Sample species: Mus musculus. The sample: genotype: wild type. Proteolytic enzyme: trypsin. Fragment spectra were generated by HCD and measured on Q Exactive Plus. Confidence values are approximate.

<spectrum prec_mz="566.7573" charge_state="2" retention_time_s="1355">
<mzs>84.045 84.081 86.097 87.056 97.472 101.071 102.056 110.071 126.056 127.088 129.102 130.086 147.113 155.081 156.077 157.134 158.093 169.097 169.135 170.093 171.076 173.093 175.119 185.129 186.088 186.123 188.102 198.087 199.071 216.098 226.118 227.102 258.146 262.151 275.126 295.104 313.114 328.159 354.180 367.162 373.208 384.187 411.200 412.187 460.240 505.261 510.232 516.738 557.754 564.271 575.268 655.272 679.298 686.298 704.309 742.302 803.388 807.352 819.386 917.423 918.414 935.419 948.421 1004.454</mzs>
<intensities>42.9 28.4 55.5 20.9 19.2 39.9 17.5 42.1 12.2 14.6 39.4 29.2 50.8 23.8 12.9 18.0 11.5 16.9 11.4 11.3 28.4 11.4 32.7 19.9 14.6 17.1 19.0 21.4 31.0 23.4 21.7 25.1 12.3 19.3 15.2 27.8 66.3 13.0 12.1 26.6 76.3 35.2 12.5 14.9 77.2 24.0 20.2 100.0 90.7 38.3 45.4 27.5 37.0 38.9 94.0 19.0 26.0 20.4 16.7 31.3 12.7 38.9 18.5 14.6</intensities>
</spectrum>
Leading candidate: QSNVEDSPEK
Reliability: 99%
Mass error: -3.8 ppm
Intensity explained: 53%
Residues whose order the peaks leave open: N3-V4, P8-E9
Identified fragments: y1 at 147.113, y3 at 373.208, y4 at 460.240, y5 at 575.268, y6 at 704.309, y8 at 917.423, y9 at 1004.454, b2 at 216.098, y1-H2O at 129.102, y1-NH3 at 130.086, y2-H2O at 258.146, y6-H2O at 686.298, b2-H2O at 198.087, b2-NH3 at 199.071, b3-NH3 at 313.114, b4-H2O at 411.200, b4-NH3 at 412.187, b6-H2O at 655.272, b7-H2O at 742.302, a1 at 101.071, a2 at 188.102, parent-H2O^2 at 557.754, int. PE at 227.102, imm(E-H2O) at 84.045, imm(K-NH3) at 84.081, imm(N) at 87.056, imm(E) at 102.056